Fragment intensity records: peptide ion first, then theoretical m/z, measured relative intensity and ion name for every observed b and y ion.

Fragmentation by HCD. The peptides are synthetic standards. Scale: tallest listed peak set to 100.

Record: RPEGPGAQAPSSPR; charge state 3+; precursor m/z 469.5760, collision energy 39
175.119 7 y1
254.161 10 b2
272.148 20 y5++
272.172 5 y2
297.653 6 b6++
333.172 20 b7++
359.204 10 y3
383.204 8 b3
397.201 2 b8++
432.720 2 b9++
440.225 14 b4
446.236 38 y4
537.278 1 b5
543.289 100 y5
568.278 3 b12++
577.283 2 y12++
594.299 54 b6
614.326 21 y6
665.337 38 b7
742.384 3 y7
793.395 19 b8
864.432 3 b9

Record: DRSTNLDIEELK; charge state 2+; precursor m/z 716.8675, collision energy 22
147.113 20 y1
260.197 49 y2
272.135 4 b2
389.239 14 y3
458.230 2 b8++
518.282 6 y4
522.751 6 b9++
587.273 14 b10++
631.366 37 y5
643.815 5 b11++
659.354 100 y11++
746.393 4 y6
802.369 34 b7
859.477 2 y7
915.453 8 b8
1044.496 13 b9
1074.568 1 y9
1161.600 3 y10
1173.538 35 b10
1286.622 20 b11

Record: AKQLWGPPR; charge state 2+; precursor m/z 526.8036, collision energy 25
175.119 6 y1
200.139 62 b2
272.172 3 y2
328.198 30 b3
369.224 35 y3
391.221 1 b7++
426.246 83 y4
427.238 14 y7++
441.282 31 b4
491.285 23 y8++
612.325 82 y5
627.361 30 b5
684.383 17 b6
725.409 63 y6
781.436 3 b7
853.468 100 y7
878.488 2 b8

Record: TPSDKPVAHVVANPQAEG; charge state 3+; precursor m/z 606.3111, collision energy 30
199.108 3 b2
205.082 7 y2
276.119 7 y3
401.167 3 b4
467.243 8 b9++
501.230 3 y5
516.777 13 b10++
529.262 3 b5
566.311 12 b11++
601.830 19 b12++
658.852 100 b13++
707.378 6 b14++
771.407 12 b15++
806.926 6 b16++
933.479 1 b9
1032.547 1 b10
1131.616 1 b11
1202.653 1 b12
1316.696 2 b13

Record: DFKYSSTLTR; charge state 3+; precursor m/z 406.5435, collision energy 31
175.119 31 y1
195.129 5 y3++
263.103 7 b2
276.167 88 y2
389.251 100 y3
391.198 7 b3
490.298 48 y4
554.261 17 b4
577.330 14 y5
641.293 11 b5
664.362 15 y6
728.325 2 b6
827.426 12 y7
829.373 2 b7

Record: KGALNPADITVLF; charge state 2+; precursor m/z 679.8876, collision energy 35
166.086 36 y1
279.170 100 y2
291.174 5 b6++
326.692 8 b7++
370.245 10 b4
378.239 2 y3
384.206 31 b8++
440.748 10 b9++
484.288 38 b5
491.272 57 b10++
540.806 3 b11++
652.378 30 b7
767.405 77 b8
880.489 38 b9
981.536 66 b10
1080.605 66 b11
1193.689 3 b12

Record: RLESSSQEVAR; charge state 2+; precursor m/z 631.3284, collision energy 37
175.119 100 y1
246.156 11 y2
270.192 6 b2
330.669 2 b6++
345.224 46 y3
394.698 5 b7++
399.235 22 b3
459.220 13 b8++
474.267 5 y4
486.267 6 b4
508.754 3 b9++
573.299 12 b5
602.326 9 y5
660.331 18 b6
689.358 10 y6
776.390 13 y7
788.390 31 b7
863.422 45 y8
917.432 88 b8
992.464 41 y9
1016.501 21 b9
1087.538 26 b10
1105.548 49 y10

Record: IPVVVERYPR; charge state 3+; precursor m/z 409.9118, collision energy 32
175.119 5 y1
211.144 2 b2
272.172 4 y2
296.172 7 y4++
410.227 10 y6++
435.235 4 y3
459.761 80 y7++
509.296 92 y8++
557.822 100 y9++
591.336 2 y4
819.447 2 y6
918.516 2 y7